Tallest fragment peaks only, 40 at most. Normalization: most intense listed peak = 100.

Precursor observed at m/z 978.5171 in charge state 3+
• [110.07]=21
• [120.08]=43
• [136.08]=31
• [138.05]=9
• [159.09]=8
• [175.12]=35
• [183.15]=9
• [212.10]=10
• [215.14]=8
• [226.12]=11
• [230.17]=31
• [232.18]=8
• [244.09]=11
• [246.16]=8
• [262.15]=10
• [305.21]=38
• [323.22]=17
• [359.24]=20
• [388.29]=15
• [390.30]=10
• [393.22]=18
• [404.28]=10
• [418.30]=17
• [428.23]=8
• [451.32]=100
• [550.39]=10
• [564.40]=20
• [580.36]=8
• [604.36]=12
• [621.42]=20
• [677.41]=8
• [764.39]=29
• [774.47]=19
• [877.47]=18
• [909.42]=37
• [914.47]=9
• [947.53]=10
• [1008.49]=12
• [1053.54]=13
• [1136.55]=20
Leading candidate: (tmtpro)-VVSLEDFMENLAPSHWPPEK(tmtpro), probable, 90%
Mods: a TMTpro tag on the N-terminus and a TMTpro tag on K20
Theoretical neutral mass: 2932.5290 Da
Backbone bonds with an ion: 6 of 19
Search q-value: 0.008
Species: Mus musculus
Observed mass: 2932.529 Da
Order not fixed by the main ion series: V2-D6, F7-W16
Labelled peaks:
110.07 → immonium H
120.08 → immonium F
159.09 → immonium W
305.21 → intact tag
404.28 → b1+
451.32 → y1+
580.36 → y2+
677.41 → y3+
774.47 → y4+
947.53 → b6+

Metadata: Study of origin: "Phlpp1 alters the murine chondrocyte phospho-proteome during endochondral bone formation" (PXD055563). The specimen is from Mus musculus. Sample conditions: material: chondrocytes; extract: total protein (unenriched); fraction: 01. The digesting enzyme was trypsin. Recorded on Orbitrap Fusion Lumos.